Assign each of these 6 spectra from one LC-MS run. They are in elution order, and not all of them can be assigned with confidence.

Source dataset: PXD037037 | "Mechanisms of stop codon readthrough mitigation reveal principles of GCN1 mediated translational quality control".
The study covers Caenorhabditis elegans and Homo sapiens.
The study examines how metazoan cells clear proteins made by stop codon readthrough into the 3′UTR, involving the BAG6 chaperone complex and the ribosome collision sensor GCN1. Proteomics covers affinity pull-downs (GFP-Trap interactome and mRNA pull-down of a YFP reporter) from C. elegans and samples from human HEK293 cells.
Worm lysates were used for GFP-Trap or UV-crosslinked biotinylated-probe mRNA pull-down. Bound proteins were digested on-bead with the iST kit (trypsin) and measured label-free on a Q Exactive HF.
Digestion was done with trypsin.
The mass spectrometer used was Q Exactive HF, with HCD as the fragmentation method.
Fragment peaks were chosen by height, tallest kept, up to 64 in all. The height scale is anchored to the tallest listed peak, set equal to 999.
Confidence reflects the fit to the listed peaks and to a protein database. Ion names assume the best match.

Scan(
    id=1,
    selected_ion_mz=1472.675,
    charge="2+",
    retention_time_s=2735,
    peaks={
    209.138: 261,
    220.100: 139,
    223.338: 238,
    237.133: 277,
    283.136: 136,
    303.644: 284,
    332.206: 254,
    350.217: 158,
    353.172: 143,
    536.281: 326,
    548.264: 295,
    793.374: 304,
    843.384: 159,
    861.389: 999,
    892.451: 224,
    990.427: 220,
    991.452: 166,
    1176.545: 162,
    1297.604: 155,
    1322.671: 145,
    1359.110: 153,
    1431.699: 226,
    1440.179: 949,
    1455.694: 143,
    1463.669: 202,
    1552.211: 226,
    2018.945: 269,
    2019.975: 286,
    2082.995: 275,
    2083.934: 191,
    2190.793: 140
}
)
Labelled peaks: a(2) 209.138; b(2) 237.133; b(3)-H2O 332.206; b(3) 350.217; b(5) 536.281; y(5) 548.264; b(7) 793.374; y(8)-H2O 843.384; y(8) 861.389; b(8) 892.451; y(9) 990.427; y(11) 1176.545; p-H2O^2 1463.669; b(18) 2083.934
Assignment: HVIADQEVM[Oxidation]ETN[Deamidated]RVESVEPSENEASK (70%) / HVIADQEVM[Oxidation]ETNRVESVEPSENEASK picked at isotope +1 (15%)

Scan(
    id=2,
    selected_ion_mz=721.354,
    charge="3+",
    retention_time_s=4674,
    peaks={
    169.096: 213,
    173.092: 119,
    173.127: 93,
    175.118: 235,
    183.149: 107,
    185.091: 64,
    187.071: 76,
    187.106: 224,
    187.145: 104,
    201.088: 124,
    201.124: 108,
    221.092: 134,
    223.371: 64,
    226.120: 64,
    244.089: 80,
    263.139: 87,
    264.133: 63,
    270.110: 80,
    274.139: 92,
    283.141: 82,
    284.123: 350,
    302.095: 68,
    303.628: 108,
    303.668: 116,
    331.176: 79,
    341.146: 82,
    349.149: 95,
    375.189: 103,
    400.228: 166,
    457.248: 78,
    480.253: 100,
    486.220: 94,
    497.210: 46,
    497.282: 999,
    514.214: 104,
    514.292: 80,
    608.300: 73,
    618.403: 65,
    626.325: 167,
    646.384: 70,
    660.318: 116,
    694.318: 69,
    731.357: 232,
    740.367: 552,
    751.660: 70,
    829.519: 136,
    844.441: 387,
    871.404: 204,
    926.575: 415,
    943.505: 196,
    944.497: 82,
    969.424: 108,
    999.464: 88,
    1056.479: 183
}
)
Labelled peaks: int AT 173.092; y(1) 175.118; b(2) 187.071; int YG 221.092; int PGA 226.120; int VY 263.139; b(3)-H2O 270.110; int SK[Carboxymethyl] 274.139; int NEP 341.146; int YGQ 349.149; int TSK[Carboxymethyl] 375.189; y(4) 400.228; y(5)-NH3 480.253; y(5) 497.282; y(6) 626.325; b(6) 660.318; b(7) 731.357; y(7) 740.367; b(8) 844.441; y(8) 871.404; b(9) 943.505; y(9) 999.464; y(10) 1056.479
Assignment: DATSK[Carboxymethyl]VALVYGQMNEPPGAR (70%) / something unlisted (30%)

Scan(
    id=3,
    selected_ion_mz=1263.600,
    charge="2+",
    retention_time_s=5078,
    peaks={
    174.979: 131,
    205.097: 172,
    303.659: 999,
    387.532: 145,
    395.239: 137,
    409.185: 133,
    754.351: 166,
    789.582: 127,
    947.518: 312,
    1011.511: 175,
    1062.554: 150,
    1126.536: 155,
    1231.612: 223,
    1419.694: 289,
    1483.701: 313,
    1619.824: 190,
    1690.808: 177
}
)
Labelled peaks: b(2) 205.097; b(4) 409.185; b(7)-H2O 754.351; y(9)-CH4SO 947.518; y(9) 1011.511; y(10) 1126.536; p-CH4SO^2 1231.612; y(13)-CH4SO 1419.694; y(13) 1483.701
Assignment: GFGFVTYATVEEVDAAM[Oxidation]NARPHK (40%) / something unlisted (60%)

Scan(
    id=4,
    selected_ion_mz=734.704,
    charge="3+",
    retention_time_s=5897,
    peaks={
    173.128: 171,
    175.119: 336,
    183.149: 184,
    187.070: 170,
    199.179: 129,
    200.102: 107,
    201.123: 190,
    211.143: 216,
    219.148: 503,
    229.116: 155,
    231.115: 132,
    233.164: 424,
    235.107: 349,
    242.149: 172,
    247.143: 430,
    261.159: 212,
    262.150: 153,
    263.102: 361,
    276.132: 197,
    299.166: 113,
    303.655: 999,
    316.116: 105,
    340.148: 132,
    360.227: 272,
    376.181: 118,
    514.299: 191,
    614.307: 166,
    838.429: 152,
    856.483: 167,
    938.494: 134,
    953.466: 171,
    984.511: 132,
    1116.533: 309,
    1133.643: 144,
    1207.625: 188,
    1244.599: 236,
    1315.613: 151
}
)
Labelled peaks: y(1) 175.119; a(2) 219.148; b(2) 247.143; y(2) 262.150; int GEE 316.116; b(3) 360.227; y(7) 838.429; y(8) 953.466; y(9) 1116.533; y(10) 1244.599; y(11) 1315.613
Assignment: VFLLGEEVAQYDGAYK[Carboxymethyl]VSR (70%) / something unlisted (30%)

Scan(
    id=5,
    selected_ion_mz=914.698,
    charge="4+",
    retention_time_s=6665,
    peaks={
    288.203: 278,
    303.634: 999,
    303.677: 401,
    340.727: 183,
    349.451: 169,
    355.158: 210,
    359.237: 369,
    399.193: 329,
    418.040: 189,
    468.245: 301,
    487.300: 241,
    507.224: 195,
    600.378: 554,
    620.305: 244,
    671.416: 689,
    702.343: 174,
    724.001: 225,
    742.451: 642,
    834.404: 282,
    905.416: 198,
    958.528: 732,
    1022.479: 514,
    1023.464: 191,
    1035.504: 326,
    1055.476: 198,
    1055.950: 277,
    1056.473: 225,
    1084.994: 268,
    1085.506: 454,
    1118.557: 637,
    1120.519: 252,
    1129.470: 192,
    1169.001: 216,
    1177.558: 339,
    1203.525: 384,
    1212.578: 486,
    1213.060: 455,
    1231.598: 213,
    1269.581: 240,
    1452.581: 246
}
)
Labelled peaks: y(2) 288.203; y(3) 359.237; y(4) 487.300; y(5) 600.378; y(6) 671.416; b(21)^3 724.001; y(7) 742.451; b(17)-H2O^2 905.416; y(9) 958.528; b(21)^2 1085.506; y(10) 1118.557; b(23)^2 1177.558; b(24)^2 1213.060
Assignment: LADDVDLEQVAN[Ammonia-loss]ETHGHVGADLAALC[Carbamidomethyl]SEAALQAIR (20%) / LADDVDLEQ[Ammonia-loss]VANETHGHVGADLAALC[Carbamidomethyl]SEAALQAIR (10%) / something unlisted (70%)

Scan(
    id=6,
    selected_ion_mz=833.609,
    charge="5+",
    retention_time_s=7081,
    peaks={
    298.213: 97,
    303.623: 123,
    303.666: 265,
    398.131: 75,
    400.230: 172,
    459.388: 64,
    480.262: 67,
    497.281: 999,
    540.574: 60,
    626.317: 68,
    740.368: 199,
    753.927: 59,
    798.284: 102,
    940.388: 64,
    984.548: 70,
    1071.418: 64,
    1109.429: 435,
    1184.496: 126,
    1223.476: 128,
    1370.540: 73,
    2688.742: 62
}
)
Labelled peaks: b(4)-H2O 398.131; y(4) 400.230; y(5)-NH3 480.262; y(5) 497.281; y(6) 626.317; y(7) 740.368; b(8)-H2O 940.388; b(9)-H2O 1071.418; b(10)-H2O 1184.496
Assignment: EGNDLYHEMIESGVINLKDATSKVALVYGQM[Oxidation]NEPPGAR picked at isotope +2 (55%) / something unlisted (45%)